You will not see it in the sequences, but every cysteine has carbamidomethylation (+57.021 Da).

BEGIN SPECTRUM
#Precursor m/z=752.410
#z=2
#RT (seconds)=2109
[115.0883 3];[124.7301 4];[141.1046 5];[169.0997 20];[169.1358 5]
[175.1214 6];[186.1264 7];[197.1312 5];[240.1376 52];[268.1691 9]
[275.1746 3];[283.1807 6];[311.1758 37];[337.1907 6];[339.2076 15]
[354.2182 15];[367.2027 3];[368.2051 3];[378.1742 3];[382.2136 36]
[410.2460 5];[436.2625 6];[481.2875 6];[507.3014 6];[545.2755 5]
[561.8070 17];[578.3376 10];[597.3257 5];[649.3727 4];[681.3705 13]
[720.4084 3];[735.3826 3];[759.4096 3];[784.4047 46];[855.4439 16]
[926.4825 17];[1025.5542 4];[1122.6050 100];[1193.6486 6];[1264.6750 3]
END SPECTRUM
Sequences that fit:
  AAPAAPVAAPAAPTGDR (prob. 0.99)
Modified residues: none
Chemical formula: C65H106N20O21
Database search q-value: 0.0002
Protein: Dihydrolipoamide acetyltransferase component of pyruvate dehydrogenase complex (CNY62_01960, A0A1D2L7B2)
Protein's organism: Brochothrix thermosphacta
Residues the ladder does not order: P10-A12, P13-D16
Assigned peaks: [(1122.6050, "y12"), (240.1376, "b3"), (784.4047, "y8"), (311.1758, "b4"), (382.2136, "b5"), (169.0997, "internal AP"), (926.4825, "y10"), (561.8070, "y12^2+"), (855.4439, "y9"), (339.2076, "internal AAPV"), (354.2182, "a5"), (681.3705, "y15^2+"), (578.3376, "b7"), (268.1691, "internal APV"), (1193.6486, "y13"), (337.1907, "internal PAAP"), (507.3014, "internal PAAPVA"), (283.1807, "a4"), (175.1214, "y1"), (436.2625, "internal PAAPV"), (197.1312, "internal PV"), (545.2755, "y5"), (169.1358, "internal PV-CO"), (597.3257, "y13^2+"), (141.1046, "internal AP-CO"), (1025.5542, "y11"), (649.3727, "b8"), (115.0883, "a2"), (1264.6750, "y14"), (720.4084, "b9")]

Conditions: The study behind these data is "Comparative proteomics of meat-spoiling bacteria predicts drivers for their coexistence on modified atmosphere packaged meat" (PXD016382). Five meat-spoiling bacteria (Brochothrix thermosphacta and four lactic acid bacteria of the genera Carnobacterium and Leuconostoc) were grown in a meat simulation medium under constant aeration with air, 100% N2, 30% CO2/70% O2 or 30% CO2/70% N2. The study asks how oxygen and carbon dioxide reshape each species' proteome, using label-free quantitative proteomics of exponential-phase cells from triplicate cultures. Experimental condition: material: bacterial cells; medium: meat simulation medium; time: exponential growth phase. Protease for the digest: trypsin. How were the spectra acquired? On Q Exactive HF-X, using HCD.